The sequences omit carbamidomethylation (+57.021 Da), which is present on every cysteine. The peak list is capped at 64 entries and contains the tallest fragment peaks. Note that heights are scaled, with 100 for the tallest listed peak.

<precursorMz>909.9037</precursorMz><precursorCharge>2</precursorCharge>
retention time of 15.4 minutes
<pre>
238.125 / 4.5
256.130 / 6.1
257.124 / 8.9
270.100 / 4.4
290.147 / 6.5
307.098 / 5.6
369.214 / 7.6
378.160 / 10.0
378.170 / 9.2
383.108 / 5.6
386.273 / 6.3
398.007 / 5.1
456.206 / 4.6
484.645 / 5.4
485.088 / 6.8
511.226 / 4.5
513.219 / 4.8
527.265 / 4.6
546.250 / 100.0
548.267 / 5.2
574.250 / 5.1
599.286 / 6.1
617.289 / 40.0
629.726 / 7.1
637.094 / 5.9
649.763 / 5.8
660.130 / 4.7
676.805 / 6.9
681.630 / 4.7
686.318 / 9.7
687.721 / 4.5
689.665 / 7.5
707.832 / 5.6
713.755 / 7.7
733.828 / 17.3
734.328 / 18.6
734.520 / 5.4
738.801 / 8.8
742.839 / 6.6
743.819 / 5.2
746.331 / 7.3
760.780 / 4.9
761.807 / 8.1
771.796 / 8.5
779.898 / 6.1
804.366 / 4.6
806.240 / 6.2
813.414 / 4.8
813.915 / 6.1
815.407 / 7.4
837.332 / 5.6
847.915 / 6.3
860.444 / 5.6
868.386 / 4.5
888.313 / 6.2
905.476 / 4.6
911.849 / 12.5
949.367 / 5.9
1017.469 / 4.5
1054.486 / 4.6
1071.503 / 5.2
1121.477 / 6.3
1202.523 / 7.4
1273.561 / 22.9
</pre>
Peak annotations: int(PAS) 256.130; b4 369.214; y4 378.160; y6 546.250; y7-H2O 599.286; y7 617.289; y8 746.331; b13 1202.523; b14 1273.561
Candidate sequences:
- APVTGASDN[+0.9840]TTGEAPASSGQ - 0.65

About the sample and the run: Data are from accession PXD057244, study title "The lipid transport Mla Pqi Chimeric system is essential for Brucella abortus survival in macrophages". Origin (species): Brucella abortus. Recorded for this sample: material: cell lysate; extract: Strep-tag affinity pull-down of MpcA (MagStrep XT beads). Digestion enzyme: trypsin. Acquisition was done on timsTOF Pro.